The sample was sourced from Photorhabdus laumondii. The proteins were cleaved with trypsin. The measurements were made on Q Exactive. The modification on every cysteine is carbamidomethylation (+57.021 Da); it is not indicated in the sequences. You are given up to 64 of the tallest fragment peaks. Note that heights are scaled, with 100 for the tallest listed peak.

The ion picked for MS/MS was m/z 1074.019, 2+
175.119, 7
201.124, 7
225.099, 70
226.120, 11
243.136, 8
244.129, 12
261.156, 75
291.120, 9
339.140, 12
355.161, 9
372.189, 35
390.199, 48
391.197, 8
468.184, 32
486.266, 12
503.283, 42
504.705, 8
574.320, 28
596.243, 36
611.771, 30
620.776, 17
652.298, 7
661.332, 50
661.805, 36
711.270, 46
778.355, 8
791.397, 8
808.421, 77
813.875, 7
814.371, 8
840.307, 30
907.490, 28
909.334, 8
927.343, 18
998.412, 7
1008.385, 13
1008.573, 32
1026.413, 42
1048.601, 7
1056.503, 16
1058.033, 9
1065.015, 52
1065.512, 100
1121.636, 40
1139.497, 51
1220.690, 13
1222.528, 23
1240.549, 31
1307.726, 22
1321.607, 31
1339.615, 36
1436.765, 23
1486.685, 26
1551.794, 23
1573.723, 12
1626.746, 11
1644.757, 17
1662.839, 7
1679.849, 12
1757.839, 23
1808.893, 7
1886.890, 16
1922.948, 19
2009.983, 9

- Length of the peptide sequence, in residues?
  Residue count: 19.

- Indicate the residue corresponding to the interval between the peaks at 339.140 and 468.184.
  A residue mass of 129.043, that of glutamate (E), matches the observed gap of 129.044.

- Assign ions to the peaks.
  201.12 -> internal TV, 225.10 -> b2, 243.14 -> internal IE, 244.13 -> y2-NH3, 261.16 -> y2, 339.14 -> b3, 372.19 -> y3-H2O, 390.20 -> y3, 391.20 -> y3 M+1, 468.18 -> b4, 503.28 -> y4, 504.71 -> b9-H2O²⁺, 574.32 -> y5, 596.24 -> b5, 611.77 -> b11-H2O²⁺, 620.78 -> b11²⁺, 711.27 -> b6, 778.36 -> b14-H2O²⁺, 791.40 -> y7-NH3, 808.42 -> y7, 813.88 -> b15-H2O²⁺, 814.37 -> b15-NH3²⁺, 840.31 -> b7, 907.49 -> y8, 909.33 -> b8-H2O, 927.34 -> b8, 998.41 -> a9, 1026.41 -> b9, 1065.02 -> parent-H2O²⁺, 1065.51 -> parent-NH3²⁺, 1139.50 -> b10, 1220.69 -> y11, 1222.53 -> b11-H2O, 1240.55 -> b11, 1307.73 -> y12, 1321.61 -> b12-H2O, 1339.62 -> b12, 1436.77 -> y13, 1486.69 -> b13, 1551.79 -> y14, 1573.72 -> b14, 1626.75 -> b15-H2O, 1644.76 -> b15, 1662.84 -> y15-NH3, 1679.85 -> y15, 1757.84 -> b16, 1808.89 -> y16, 1886.89 -> b17, 1922.95 -> y17, 2009.98 -> y18

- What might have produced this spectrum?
  HSNEQN(+0.98)ESVLTVFSAIENK
Certainty: 99%
Other contenders: none in contention

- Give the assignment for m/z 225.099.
  Ion: b2. m/z: 225.099. Corresponds to the first 2 residues (HS), charge 1+.

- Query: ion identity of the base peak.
  m/z 1065.512: parent-NH3²⁺, the whole peptide after loss of ammonia.

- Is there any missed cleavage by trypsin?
  None present.

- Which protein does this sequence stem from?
  Transcriptional regulator LrhA (lrhA, A0A6L9JNX2), residues 269 to 287.